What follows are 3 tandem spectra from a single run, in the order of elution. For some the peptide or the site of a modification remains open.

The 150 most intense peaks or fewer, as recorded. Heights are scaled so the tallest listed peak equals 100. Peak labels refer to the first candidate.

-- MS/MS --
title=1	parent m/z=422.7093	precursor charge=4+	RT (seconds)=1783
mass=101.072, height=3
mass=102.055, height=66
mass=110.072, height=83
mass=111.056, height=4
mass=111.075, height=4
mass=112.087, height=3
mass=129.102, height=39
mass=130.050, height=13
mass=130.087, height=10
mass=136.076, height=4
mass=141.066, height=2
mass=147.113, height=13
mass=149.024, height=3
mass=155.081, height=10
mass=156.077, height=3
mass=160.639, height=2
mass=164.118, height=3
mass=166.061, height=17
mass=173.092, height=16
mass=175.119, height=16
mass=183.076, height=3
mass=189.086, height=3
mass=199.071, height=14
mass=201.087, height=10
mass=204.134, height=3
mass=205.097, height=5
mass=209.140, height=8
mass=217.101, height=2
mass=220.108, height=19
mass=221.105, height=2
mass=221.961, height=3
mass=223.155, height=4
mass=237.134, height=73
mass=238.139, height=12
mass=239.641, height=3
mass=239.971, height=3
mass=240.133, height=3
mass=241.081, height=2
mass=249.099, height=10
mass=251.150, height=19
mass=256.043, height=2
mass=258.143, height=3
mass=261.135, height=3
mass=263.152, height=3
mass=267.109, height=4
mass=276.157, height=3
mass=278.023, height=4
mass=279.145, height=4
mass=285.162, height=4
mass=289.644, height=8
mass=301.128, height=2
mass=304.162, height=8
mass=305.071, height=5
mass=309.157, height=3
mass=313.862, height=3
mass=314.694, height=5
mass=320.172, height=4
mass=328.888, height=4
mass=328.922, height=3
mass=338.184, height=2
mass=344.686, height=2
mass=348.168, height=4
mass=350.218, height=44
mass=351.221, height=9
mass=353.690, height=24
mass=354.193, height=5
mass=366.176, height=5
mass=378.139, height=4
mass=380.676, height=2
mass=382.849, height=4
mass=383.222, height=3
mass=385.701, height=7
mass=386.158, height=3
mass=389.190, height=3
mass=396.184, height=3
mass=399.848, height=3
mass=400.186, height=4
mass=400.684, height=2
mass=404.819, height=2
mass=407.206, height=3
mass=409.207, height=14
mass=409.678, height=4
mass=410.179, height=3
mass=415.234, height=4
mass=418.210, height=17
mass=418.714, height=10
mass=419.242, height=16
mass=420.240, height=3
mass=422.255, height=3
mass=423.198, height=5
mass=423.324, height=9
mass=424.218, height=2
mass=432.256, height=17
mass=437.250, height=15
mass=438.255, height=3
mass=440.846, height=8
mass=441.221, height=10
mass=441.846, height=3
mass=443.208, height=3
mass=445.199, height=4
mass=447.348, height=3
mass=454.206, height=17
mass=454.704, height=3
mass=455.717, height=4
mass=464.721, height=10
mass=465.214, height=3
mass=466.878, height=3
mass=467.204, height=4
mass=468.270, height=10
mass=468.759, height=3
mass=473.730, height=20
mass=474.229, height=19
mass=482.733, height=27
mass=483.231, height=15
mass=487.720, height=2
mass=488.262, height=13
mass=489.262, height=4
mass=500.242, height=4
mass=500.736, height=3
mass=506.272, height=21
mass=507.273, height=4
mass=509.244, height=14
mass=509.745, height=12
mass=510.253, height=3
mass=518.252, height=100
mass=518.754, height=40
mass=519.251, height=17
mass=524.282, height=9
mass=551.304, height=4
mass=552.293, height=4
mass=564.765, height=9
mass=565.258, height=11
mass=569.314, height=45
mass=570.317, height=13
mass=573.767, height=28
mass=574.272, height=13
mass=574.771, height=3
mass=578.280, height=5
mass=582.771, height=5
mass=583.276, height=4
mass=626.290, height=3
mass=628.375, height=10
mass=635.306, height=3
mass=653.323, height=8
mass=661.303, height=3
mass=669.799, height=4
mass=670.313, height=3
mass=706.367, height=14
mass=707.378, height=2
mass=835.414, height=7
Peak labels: 147.113 -> y1; 276.157 -> y2; 432.256 -> y3; 569.314 -> y4; 285.162 -> y4 2+; 706.367 -> y5; 353.690 -> y5 2+; 835.414 -> y6; 418.210 -> y6 2+; 279.145 -> y6 3+; 482.733 -> y7 2+; 518.252 -> y8 2+; 582.771 -> y9 2+; 626.290 -> y10 2+; 669.799 -> y11 2+; 237.134 -> b2; 350.218 -> b3; 437.250 -> b4; 524.282 -> b5; 653.323 -> b6; 129.102 -> y1-H2O; 130.087 -> y1-NH3; 258.143 -> y2-H2O; 415.234 -> y3-NH3; 551.304 -> y4-H2O; 552.293 -> y4-NH3; 344.686 -> y5-H2O 2+; 409.207 -> y6-H2O 2+; 473.730 -> y7-H2O 2+; 509.244 -> y8-H2O 2+; 573.767 -> y9-H2O 2+; 419.242 -> b4-H2O; 506.272 -> b5-H2O; 209.140 -> a2; 173.092 -> internal EA-CO; 183.076 -> internal EA-H2O; 201.087 -> internal EA; 223.155 -> internal HL-CO; 249.099 -> internal EH-H2O; 251.150 -> internal HL; 267.109 -> internal EH; 320.172 -> internal HLS-H2O; 338.184 -> internal HLS; 102.055 -> imm(E); 110.072 -> imm(H); 112.087 -> imm(R-NH3); 111.075 -> imm(H) 13C; 238.139 -> b2 13C; 351.221 -> b3 13C; 354.193 -> y5 2+ 13C; 418.714 -> y6 2+ 13C; 438.255 -> b4 13C; 474.229 -> y7-H2O 2+ 13C; 483.231 -> y7 2+ 13C; 507.273 -> b5-H2O 13C; 509.745 -> y8-H2O 2+ 13C; 518.754 -> y8 2+ 13C; 519.251 -> y8 2+ 13C2; 570.317 -> y4 13C; 574.272 -> y9-H2O 2+ 13C; 574.771 -> y9-H2O 2+ 13C2; 583.276 -> y9 2+ 13C
Peptide: VHLSSEAEEHHREK (confidence 99%)
Calculated mass: 1686.8074 Da; Intensity explained: 70%; Backbone bonds with an ion: 12 of 13

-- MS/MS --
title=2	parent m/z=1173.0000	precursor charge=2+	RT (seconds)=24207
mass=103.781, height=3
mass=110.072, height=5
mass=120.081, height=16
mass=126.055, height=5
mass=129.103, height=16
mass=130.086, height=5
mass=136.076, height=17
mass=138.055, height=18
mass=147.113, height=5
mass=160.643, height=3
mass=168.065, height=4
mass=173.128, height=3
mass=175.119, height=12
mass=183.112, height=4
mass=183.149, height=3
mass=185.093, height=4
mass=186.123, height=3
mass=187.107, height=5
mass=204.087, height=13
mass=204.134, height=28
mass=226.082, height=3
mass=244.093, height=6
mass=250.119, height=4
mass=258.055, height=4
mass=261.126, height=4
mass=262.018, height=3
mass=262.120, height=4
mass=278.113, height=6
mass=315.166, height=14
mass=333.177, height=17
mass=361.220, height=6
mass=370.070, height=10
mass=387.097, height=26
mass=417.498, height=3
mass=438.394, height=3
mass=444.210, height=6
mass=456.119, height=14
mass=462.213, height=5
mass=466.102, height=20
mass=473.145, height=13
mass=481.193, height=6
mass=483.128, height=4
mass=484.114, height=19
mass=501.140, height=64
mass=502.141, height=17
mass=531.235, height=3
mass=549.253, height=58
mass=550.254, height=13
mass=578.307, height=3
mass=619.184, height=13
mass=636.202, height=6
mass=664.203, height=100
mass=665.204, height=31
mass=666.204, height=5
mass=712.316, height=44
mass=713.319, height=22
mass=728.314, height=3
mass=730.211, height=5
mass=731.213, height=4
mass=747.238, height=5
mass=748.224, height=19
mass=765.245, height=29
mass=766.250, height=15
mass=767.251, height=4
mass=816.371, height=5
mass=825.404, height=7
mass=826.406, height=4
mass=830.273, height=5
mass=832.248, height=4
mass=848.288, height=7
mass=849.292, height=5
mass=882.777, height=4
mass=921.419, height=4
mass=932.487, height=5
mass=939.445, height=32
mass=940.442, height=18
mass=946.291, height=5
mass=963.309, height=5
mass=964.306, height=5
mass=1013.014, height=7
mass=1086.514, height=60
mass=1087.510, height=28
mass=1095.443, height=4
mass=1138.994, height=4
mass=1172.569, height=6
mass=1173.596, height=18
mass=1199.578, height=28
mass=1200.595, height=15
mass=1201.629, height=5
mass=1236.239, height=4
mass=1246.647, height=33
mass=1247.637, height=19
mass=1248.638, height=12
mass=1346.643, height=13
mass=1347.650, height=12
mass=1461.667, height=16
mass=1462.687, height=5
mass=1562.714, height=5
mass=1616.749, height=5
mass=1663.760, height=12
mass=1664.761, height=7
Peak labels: 147.113 -> y1; 204.134 -> y2; 333.177 -> y3; 462.213 -> y4; 549.253 -> y5; 712.316 -> y6; 825.404 -> y7; 939.445 -> y8; 1086.514 -> y9; 1199.578 -> y10; 1346.643 -> y11; 1461.667 -> y12; 1562.714 -> y13; 1663.760 -> y14; 129.103 -> y1-H2O; 130.086 -> y1-NH3; 186.123 -> y2-H2O; 187.107 -> y2-NH3; 315.166 -> y3-H2O; 444.210 -> y4-H2O; 531.235 -> y5-H2O; 921.419 -> y8-H2O; 258.055 -> b2-NH3; 387.097 -> b3-NH3; 501.140 -> b4-H2O; 664.203 -> b5-H2O; 765.245 -> b6-H2O; 226.082 -> internal NE-H2O; 244.093 -> internal NE; 262.120 -> internal FN; 481.193 -> internal N(deam)YTT; 120.081 -> imm(F); 136.076 -> imm(Y); 502.141 -> b4-H2O 13C; 550.254 -> y5 13C; 665.204 -> b5-H2O 13C; 666.204 -> b5-H2O 13C2; 713.319 -> y6 13C; 766.250 -> b6-H2O 13C; 767.251 -> b6-H2O 13C2; 826.406 -> y7 13C; 940.442 -> y8 13C; 1087.510 -> y9 13C; 1347.650 -> y11 13C; 1664.761 -> y14 13C
Peptide: C(cam)NEN(deam)YTTDFIFNLYSEEGK (confidence 80%); else C(cam)N(deam)ENYTTDFIFNLYSEEGK (confidence 15%)

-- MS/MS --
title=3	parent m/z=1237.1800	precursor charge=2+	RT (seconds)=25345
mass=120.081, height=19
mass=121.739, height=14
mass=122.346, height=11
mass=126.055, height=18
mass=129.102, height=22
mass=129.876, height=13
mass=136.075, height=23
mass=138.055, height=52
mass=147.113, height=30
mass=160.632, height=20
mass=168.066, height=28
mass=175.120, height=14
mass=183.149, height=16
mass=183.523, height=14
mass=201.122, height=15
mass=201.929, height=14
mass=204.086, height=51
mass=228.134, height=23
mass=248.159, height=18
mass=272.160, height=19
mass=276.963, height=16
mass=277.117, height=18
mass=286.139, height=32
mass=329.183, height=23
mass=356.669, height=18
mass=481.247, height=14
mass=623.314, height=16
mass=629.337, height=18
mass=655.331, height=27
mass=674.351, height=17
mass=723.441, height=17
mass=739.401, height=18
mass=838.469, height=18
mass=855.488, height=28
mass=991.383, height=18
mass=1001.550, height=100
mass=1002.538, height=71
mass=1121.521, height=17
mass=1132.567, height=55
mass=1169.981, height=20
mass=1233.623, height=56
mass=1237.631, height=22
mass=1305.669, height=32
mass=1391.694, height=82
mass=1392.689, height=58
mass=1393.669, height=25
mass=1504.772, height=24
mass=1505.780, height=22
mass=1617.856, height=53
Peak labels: 147.113 -> y1; 248.159 -> y2; 1001.550 -> y9; 1132.567 -> y10; 1233.623 -> y11; 1391.694 -> y13; 1504.772 -> y14; 1617.856 -> y15; 228.134 -> b2; 329.183 -> b3; 855.488 -> b8; 129.102 -> y1-H2O; 739.401 -> b7-NH3; 838.469 -> b8-NH3; 272.160 -> internal LSA; 655.331 -> internal PTDVLE; 1392.689 -> y13 13C; 1505.780 -> y14 13C
Peptide: LNTSIQVVLLSATMPTDVLEVTK picked at isotope +1 (confidence 80%); else LNTSIQ(deam)VVLLSATMPTDVLEVTK (confidence 10%)

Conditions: The specimen is from Homo sapiens. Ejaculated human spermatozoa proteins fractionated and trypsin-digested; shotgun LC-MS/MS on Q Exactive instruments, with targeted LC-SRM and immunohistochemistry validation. Experimental condition: material: ejaculated spermatozoa. Digested with trypsin. Fragmentation technique: HCD.